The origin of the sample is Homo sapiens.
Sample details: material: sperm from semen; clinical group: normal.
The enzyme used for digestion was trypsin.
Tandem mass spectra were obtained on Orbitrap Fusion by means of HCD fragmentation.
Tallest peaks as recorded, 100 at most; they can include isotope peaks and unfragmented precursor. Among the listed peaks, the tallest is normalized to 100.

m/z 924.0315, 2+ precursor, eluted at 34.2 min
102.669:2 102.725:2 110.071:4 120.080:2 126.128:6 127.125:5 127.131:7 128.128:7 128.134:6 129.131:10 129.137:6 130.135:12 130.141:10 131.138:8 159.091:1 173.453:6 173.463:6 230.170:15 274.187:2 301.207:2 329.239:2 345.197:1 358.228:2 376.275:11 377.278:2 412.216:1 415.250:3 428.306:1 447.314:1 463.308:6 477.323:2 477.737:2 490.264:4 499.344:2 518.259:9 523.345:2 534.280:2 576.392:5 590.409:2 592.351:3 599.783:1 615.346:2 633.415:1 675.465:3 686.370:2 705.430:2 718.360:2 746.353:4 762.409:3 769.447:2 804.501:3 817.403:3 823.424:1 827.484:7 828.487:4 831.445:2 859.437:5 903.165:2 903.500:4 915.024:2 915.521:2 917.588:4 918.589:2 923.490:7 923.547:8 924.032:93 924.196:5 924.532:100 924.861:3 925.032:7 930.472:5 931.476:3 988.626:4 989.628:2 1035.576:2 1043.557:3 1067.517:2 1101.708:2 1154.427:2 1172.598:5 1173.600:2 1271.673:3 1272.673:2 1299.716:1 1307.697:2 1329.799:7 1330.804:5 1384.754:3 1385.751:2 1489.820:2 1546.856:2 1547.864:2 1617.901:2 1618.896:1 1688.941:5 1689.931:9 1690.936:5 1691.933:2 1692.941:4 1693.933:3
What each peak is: 376.275 y1 +K[TMT6plex], 463.308 y2 +S, 576.392 y3 +L, 675.465 y4 +V, 804.501 y5 +E, 917.588 y6 +L, 988.626 y7 +A, 1101.708 y8 +L, 1329.799 y10 +PM, 1489.820 y11 +C[Carbamidomethyl], 1546.856 y12 +G, 301.207 b1 +[TMT6plex]-A, 358.228 b2 +G, 518.259 b3 +C[Carbamidomethyl], 746.353 b5 +PM, 859.437 b6 +L, 930.472 b7 +A, 1043.557 b8 +L, 1172.598 b9 +E, 1271.673 b10 +V, 1384.754 b11 +L, 490.264 a3, 718.360 a5, 831.445 a6, 915.024 precursor-H2O++, 915.521 precursor-NH3++, 924.032 precursor++, 230.170 intact tag, 126.128 tag reporter, 127.125 tag reporter, 127.131 tag reporter, 128.128 tag reporter, 128.134 tag reporter, 129.131 tag reporter, 129.137 tag reporter, 130.135 tag reporter, 130.141 tag reporter, 131.138 tag reporter, 377.278 y1 isotope, 918.589 y6 isotope, 924.532 precursor++ isotope, 925.032 precursor++ 2nd isotope, 931.476 b7 isotope, 989.628 y7 isotope, 1173.600 b9 isotope, 1272.673 b10 isotope, 1330.804 y10 isotope, 1385.751 b11 isotope, 1547.864 y12 isotope
First choice: [TMT6plex]-AGC[Carbamidomethyl]PMLALEVLSK[TMT6plex] - very high, 99%
Modified residues: a TMT 6/10/11-plex tag on the N-terminus, carbamidomethylation on C3 and a TMT 6/10/11-plex tag on K13; Explained intensity: 74%; Bond coverage: 11 of 12; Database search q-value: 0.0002; Source protein: DmX-like protein 1 (DMXL1, Q9Y485); Protein positions: 1868-1880; Organism: Homo sapiens; Precursor neutral mass: 1846.048 Da; Order not fixed by the main ion series: P4-M5